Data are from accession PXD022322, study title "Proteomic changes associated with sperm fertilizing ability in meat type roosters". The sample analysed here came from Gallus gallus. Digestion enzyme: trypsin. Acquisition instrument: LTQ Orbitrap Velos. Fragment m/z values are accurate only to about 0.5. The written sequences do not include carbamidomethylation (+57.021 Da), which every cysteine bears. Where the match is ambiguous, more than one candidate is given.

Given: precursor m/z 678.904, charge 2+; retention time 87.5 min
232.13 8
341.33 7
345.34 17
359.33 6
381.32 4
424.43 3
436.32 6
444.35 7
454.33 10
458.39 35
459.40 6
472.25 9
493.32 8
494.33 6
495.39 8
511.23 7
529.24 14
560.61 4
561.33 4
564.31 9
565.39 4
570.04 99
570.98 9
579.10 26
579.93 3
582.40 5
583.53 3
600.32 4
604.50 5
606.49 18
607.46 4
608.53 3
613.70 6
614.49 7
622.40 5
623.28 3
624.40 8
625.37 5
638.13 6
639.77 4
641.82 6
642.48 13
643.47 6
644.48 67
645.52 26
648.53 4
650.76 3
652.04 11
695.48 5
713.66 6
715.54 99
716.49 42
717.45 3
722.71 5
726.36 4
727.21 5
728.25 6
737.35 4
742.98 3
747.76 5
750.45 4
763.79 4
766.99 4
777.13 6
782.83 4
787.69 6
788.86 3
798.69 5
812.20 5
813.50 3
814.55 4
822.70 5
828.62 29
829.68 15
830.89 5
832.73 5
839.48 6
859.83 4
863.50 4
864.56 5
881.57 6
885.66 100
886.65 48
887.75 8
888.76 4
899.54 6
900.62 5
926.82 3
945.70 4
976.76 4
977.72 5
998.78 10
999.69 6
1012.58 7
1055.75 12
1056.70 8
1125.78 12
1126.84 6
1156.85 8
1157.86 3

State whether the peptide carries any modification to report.
Modifications to report: none.

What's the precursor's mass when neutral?
With 1.00728 as the proton mass, (m/z − 1.00728) × 2 = 1355.793 Da.

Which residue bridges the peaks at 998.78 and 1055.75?
The step is 56.97; glycine (G) has residue mass 57.02 and matches it.

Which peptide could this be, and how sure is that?
ISTGLGIAWILGR, 0.99

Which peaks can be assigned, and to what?
341.33 -> b4-H2O, 345.34 -> y3, 359.33 -> b4, 444.35 -> a5, 454.33 -> b5-H2O, 458.39 -> y4, 459.40 -> y4 iso1, 472.25 -> b5, 570.04 -> y11-H2O^2+, 579.10 -> y11^2+, 624.40 -> b7-H2O, 642.48 -> b7, 643.47 -> b7 iso1, 644.48 -> y5, 645.52 -> y5 iso1, 695.48 -> b8-H2O, 713.66 -> b8, 715.54 -> y6, 716.49 -> y6 iso1, 828.62 -> y7, 829.68 -> y7 iso1, 881.57 -> b9-H2O, 885.66 -> y8, 886.65 -> y8 iso1, 899.54 -> b9, 998.78 -> y9, 999.69 -> y9 iso1, 1055.75 -> y10, 1056.70 -> y10 iso1, 1125.78 -> b11, 1126.84 -> b11 iso1, 1156.85 -> y11, 1157.86 -> y11 iso1

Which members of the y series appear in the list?
y3, y4, y5, y6, y7, y8, y9, y10 and y11.

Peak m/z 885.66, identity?
The ion observed at m/z 885.66 is y8. It represents the last 8 residues (GIAWILGR), charge 1+.

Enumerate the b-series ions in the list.
b4, b5, b7, b8, b9 and b11.